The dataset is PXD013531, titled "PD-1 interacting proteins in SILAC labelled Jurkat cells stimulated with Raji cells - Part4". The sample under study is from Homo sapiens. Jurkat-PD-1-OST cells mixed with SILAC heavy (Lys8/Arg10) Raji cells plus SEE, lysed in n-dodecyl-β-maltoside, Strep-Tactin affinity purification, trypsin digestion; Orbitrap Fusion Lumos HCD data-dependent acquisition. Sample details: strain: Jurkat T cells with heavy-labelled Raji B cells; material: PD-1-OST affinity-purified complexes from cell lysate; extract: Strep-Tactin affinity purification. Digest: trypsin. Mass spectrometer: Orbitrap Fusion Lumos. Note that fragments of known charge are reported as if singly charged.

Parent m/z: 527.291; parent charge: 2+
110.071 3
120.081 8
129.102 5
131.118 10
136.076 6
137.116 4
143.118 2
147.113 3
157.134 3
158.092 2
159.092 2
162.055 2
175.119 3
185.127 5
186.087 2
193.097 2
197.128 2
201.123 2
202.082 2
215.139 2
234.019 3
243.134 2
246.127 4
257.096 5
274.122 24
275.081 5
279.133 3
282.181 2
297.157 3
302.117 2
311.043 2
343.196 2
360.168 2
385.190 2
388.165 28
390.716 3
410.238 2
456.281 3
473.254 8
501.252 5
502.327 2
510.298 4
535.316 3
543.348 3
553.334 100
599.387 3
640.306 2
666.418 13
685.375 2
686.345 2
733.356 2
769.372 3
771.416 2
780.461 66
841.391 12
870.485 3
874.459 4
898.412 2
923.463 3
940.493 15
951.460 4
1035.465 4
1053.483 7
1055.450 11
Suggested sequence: LC[+57.0215]NIPLASR[+10.0083] (99%)
Molecular formula: C38[13C]6H78N10[15N]4O13S | Explained intensity: 63% | Bond coverage: 7 of 8 | Source protein: Zinc finger protein-like 1 (ZFPL1, O95159) | Residues: 55-63 | Measured neutral mass: 1052.567 Da | Order not fixed by the main ion series: A7-S8
Ion assignments:
mz,ion
185.127,y(1)
246.127,a(2)
274.122,b(2)
275.081,int C[+57.0215]N
282.181,int PLA
343.196,y(3)
360.168,a(3)
388.165,b(3)
456.281,y(4)
473.254,a(4)
501.252,b(4)
553.334,y(5)
666.418,y(6)
780.461,y(7)
923.463,y(8)-NH3
940.493,y(8)